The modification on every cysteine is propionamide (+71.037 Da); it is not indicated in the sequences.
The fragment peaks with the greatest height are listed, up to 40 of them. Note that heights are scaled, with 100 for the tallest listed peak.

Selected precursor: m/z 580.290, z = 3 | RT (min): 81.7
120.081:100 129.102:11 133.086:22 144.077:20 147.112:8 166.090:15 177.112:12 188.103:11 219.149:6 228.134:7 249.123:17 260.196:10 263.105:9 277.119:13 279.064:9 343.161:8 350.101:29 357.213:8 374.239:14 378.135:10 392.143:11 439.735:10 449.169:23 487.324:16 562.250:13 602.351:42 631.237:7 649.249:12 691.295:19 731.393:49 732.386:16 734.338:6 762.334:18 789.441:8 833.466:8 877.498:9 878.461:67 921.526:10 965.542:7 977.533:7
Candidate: ADM[+31.9898]VIEAVFEDLNLK (prob. 0.85)
Chemical formula: C76H123N17O27S; Calculated monoisotopic mass: 1737.8495 Da; Bond coverage: 12 of 14; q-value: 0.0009; Residues whose order the peaks leave open: A1-M3
Explained peaks: 120.081 immonium F, 129.102 y1-H2O, 147.112 y1, 228.134 int(LN), 249.123 int(FE-CO), 260.196 y2, 263.105 int(M[+31.9898]V), 277.119 int(FE), 279.064 int(DM[+31.9898]), 343.161 int(DLN), 350.101 b3, 357.213 y3-NH3, 374.239 y3, 378.135 int(DM[+31.9898]V), 392.143 int(FED), 439.735 y7 2+, 449.169 b4, 487.324 y4, 562.250 b5, 602.351 y5, 691.295 b6, 731.393 y6, 734.338 a7, 762.334 b7, 878.461 y7, 977.533 y8

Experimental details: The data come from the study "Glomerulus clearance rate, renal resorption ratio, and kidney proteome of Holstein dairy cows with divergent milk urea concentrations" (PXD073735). The material is from Bos taurus. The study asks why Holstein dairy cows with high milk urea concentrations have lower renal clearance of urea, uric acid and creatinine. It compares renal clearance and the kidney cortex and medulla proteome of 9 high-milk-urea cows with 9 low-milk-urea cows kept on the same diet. Recorded for this sample: strain: German Holstein; material: kidney cortex and medulla; medium: total mixed ration, 15% crude protein. Peptides were produced with trypsin as the protease. The spectra were recorded on Q Exactive HF.